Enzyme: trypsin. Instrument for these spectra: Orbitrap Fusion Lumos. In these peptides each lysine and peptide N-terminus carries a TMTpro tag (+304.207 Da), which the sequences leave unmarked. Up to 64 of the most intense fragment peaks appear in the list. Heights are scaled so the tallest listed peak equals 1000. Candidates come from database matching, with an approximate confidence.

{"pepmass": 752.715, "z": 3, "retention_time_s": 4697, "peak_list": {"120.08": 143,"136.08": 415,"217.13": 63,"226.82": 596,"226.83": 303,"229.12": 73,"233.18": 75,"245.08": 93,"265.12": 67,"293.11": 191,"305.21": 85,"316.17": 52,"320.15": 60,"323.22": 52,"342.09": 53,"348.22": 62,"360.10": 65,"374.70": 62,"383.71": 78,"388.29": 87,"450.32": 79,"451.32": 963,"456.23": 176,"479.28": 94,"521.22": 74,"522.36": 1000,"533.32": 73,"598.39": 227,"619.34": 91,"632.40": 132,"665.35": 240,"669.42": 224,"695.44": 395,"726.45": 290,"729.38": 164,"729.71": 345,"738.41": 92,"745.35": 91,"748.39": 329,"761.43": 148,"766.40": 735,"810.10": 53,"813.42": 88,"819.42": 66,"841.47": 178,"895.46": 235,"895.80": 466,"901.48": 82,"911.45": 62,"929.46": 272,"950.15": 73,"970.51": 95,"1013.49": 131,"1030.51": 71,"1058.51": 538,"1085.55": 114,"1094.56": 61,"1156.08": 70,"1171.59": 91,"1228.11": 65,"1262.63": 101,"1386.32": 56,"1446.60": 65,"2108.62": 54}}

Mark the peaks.
451.32 (y1 +K), 522.36 (y2 +A), 669.42 (y3 +F), 726.45 (y4 +G), 841.47 (y5 +N(+0.98)), 970.51 (y6 +E), 1085.55 (y7 +D), 479.28 (b2 +SS), 665.35 (b3 +W), 766.40 (b4 +T), 929.46 (b5 +Y), 1058.51 (b6 +E), 1171.59 (b7 +L), 748.39 (b4-H2O), 911.45 (b5-H2O), 738.41 (a4), 901.48 (a5), 1030.51 (a6), 229.12 (internal LD), 245.08 (internal DE), 265.12 (internal TY), 293.11 (internal YE), 342.09 (internal DEN(+0.98)-H2O), 360.10 (internal DEN(+0.98)), 521.22 (internal YELD), 120.08 (F immonium), 136.08 (Y immonium), 305.21 (whole tag)

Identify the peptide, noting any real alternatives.
1) SSWTYELDEN(+0.98)GFAK (prob. 99%)

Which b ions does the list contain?
b2, b3, b4, b5, b6 and b7.